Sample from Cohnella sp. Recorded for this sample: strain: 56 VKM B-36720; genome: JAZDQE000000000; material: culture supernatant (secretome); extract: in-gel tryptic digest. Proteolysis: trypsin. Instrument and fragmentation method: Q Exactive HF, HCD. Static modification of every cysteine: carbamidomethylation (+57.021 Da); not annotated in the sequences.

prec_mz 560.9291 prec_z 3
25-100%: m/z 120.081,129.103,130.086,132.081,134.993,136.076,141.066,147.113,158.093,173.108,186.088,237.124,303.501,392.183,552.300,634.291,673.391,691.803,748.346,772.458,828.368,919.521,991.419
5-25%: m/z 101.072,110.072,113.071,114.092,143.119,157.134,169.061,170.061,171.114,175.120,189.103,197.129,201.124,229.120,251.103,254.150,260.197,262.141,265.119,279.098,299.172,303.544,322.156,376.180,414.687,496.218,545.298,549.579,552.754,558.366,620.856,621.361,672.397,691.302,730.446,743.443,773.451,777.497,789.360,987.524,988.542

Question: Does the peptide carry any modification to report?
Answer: Negative.

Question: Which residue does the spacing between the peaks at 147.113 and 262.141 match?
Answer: It works out to 115.028, which fits aspartate (D) (residue mass 115.027).

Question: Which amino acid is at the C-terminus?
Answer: That is lysine (K).

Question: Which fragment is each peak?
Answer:
mz,ion
110.072,Imm-H
129.103,y1-H2O
130.086,y1-NH3
136.076,Imm-Y
147.113,y1
158.093,a2
169.061,b2-NH3
186.088,b2
201.124,int(ID-CO)
229.120,int(ID)
251.103,int(DY-CO)
262.141,y2
279.098,int(DY)
299.172,b3
376.180,y3
392.183,int(IDY)
414.687,y6²⁺
496.218,y7²⁺
552.754,y8²⁺
634.291,y9²⁺
691.302,y5
691.803,y10²⁺
748.346,y11²⁺
828.368,y6
991.419,y7

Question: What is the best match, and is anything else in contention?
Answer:
  NAIDYLYHEWNDK | 99%

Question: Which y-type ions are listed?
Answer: y1, y2, y3, y5, y6, y7, y8, y9, y10 and y11.

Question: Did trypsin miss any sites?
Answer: Zero missed sites.

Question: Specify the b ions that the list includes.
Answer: b2 and b3.

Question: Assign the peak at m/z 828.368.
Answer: The m/z 828.368 peak is y6, meaning the last 6 residues (HEWNDK), charge 1+.